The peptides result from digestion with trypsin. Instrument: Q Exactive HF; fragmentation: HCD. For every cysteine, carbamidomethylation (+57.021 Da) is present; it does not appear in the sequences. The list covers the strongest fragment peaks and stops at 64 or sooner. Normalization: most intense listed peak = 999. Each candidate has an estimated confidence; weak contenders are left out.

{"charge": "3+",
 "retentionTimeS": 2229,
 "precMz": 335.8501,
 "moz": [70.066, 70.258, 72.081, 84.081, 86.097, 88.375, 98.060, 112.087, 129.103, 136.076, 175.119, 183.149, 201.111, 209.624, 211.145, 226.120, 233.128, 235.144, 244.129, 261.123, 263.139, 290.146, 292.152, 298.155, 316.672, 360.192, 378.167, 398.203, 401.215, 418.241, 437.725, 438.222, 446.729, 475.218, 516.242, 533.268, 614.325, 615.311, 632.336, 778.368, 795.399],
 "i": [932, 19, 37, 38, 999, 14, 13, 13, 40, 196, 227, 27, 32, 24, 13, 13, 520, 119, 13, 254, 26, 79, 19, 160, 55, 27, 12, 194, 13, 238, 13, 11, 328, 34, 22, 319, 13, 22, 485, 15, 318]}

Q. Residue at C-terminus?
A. Arginine, R.

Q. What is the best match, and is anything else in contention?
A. LPYVDKDR
Match confidence: 99%

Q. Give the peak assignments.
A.
70.066 → imm(P)
72.081 → imm(V)
84.081 → imm(K-17)
86.097 → imm(L/I)
112.087 → imm(R-17)
136.076 → imm(Y)
175.119 → y1
183.149 → a2
201.111 → y3-17(2+)
209.624 → y3(2+)
211.145 → b2
233.128 → internal-PY-28
235.144 → internal-YV-28
244.129 → internal-DK
261.123 → internal-PY
263.139 → internal-YV
290.146 → y2
298.155 → y7(3+)
316.672 → y5(2+)
360.192 → internal-PYV
378.167 → internal-YVD
398.203 → y6(2+)
401.215 → y3-17
418.241 → y3
437.725 → y7-18(2+)
446.729 → y7(2+)
475.218 → internal-PYVD
516.242 → y4-17
533.268 → y4
614.325 → y5-18
615.311 → y5-17
632.336 → y5
778.368 → y6-17
795.399 → y6